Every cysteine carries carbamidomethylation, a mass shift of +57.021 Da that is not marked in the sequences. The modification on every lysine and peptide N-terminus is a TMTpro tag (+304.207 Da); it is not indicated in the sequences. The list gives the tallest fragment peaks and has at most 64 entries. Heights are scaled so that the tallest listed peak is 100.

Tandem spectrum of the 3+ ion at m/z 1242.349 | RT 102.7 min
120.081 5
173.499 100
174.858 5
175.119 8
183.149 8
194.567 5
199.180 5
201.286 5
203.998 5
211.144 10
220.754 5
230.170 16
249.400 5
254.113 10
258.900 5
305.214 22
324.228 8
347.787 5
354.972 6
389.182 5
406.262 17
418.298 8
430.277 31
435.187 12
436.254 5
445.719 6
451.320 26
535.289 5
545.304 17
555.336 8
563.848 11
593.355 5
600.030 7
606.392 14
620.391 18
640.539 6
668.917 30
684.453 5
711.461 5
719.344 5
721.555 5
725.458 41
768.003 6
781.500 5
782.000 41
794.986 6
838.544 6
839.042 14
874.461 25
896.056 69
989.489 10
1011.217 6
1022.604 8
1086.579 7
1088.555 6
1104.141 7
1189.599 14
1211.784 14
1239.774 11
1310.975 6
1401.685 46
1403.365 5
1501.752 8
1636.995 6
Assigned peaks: 175.12 y1 +R, 430.28 y4 +ALA, 545.30 y5 +D, 874.46 y8 +LTD, 989.49 y9 +D, 1088.56 y10 +V, 1189.60 y11 +T, 1401.69 y13 +PD, 418.30 b1 +L, 563.85 b7++, 1239.77 b8 +L, 620.39 b8++, 668.92 b9++ +P, 725.46 b10++ +L, 782.00 b11++ +L, 838.54 b12++ +L, 896.06 b13++ +D, 555.34 b7-NH3++, 1022.60 b16-H2O++, 1104.14 b17-H2O++, 1211.78 a8, 183.15 internal PL-CO, 211.14 internal PL, 324.23 internal LPL, 435.19 internal PSSY, 305.21 tag ion
Proposed sequence: LERPLVNLPLLLDPSSYVPDTVDLTDDALAR - firm
Mods: only the fixed ones
Chemical formula: C161[13C]7H275N39[15N]2O53
Calculated mass: 3724.0259 Da
Intensity explained: 57%
Neutral mass: 3724.025 Da
Order not fixed by the main ion series: E2-N7, P14-V18, P19-D20, L24-D26, A28-A30

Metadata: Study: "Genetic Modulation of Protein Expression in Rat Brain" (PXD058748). organism=Rattus norvegicus. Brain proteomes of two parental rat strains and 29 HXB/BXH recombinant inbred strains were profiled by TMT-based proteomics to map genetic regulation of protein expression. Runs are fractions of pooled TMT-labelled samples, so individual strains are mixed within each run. Sample details: material: whole brain. Protease used: trypsin. Acquisition details: instrument Orbitrap Fusion, fragmentation HCD.